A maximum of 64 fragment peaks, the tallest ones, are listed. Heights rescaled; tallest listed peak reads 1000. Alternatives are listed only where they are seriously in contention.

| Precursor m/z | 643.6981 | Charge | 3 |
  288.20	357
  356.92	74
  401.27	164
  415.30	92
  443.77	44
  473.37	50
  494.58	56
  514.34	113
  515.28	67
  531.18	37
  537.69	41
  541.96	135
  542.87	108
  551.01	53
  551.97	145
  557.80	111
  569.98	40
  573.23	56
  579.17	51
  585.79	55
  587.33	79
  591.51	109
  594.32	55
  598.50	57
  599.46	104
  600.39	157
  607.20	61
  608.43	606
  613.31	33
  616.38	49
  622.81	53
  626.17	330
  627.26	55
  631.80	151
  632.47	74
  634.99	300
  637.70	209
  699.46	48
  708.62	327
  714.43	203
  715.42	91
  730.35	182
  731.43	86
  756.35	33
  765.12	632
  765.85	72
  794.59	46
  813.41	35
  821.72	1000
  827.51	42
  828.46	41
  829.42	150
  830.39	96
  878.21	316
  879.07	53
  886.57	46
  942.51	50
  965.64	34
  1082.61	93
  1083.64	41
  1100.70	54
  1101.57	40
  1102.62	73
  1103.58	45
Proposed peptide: (+229.16)-QN(+0.98)GTVVGTDIAELLLR
Confidence: medium
Could also be: (+229.16)-Q(+0.98)NGTVVGTDIAELLLR (very low)
Positional isomers that this scan does not fully resolve.
Assignments under the best match:
- 288.20: y2
- 401.27: y3
- 514.34: y4
- 714.43: y6
- 827.51: y7
- 942.51: y8
- 1100.70: y10
- 551.01: y10++
- 600.39: y11++
- 473.37: b2
- 730.35: b5
- 829.42: b6
- 415.30: b6++
- 886.57: b7
- 1102.62: b9
- 551.97: b9++
- 608.43: b10++
- 708.62: b12++
- 765.12: b13++
- 821.72: b14++
- 878.21: b15++
- 1082.61: y10-H2O
- 541.96: y10-H2O++
- 591.51: y11-H2O++
- 613.31: b4-H2O
- 599.46: b10-H2O++
- 634.99: b11-H2O++
- 637.70: precursor-H2O+++
- 715.42: y6 isotope
- 731.43: b5 isotope
- 830.39: b6 isotope
- 1083.64: y10-H2O isotope
- 1101.57: y10 isotope
- 1103.58: b9 isotope

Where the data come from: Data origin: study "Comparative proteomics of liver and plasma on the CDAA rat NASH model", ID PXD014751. Species of origin: Rattus norvegicus. Sample conditions: strain: Han Wistar (RjHan:WI); time: 12 weeks on diet; diet: CDAA and CSAA animals mixed in one TMT plex. The protease used was trypsin. Fragment spectra were generated by CID and measured on Orbitrap Fusion Lumos. Fragment masses are of low resolution, good to about 0.5 m/z.